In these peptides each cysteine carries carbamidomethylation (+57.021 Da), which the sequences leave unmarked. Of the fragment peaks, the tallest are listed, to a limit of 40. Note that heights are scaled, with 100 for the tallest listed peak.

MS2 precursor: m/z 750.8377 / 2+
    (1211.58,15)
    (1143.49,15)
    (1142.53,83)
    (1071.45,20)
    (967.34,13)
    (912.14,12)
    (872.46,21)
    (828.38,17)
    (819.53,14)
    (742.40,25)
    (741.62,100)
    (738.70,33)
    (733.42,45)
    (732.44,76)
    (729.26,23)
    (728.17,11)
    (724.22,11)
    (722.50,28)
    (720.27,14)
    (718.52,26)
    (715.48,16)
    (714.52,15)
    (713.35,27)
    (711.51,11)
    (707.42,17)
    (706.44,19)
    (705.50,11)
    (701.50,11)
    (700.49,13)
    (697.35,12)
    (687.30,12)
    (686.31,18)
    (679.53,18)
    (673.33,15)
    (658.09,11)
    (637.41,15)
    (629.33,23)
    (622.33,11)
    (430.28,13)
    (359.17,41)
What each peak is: 359.17 = y4; 430.28 = y5; 629.33 = b6; 673.33 = y7; 700.49 = b7; 741.62 = prec-18^2+; 828.38 = b8; 872.46 = y9; 1071.45 = b10; 1142.53 = b11; 1143.49 = b11 isotope; 1211.58 = y12
Ranked matches: {"M(+15.99)AAPLEAQDQAPGEG": "probable, 90%"}
Modified residues: oxidation on M1
Chemical formula: C61H97N17O25S
Calculated mass: 1499.6562 Da
Observed mass: 1499.661 Da
Termini: one end was not made by the enzyme
Order taken from the database: M1-A3, P4-E6, D9-Q10, P12-G15

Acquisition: Sample details: run type: standard; material: synthetic tryptic peptide pool. The instrument in this experiment was Orbitrap Fusion ETD; ions were fragmented by CID. MS2 resolution: low (0.5 m/z tolerance). Sample: chemically synthesised peptides.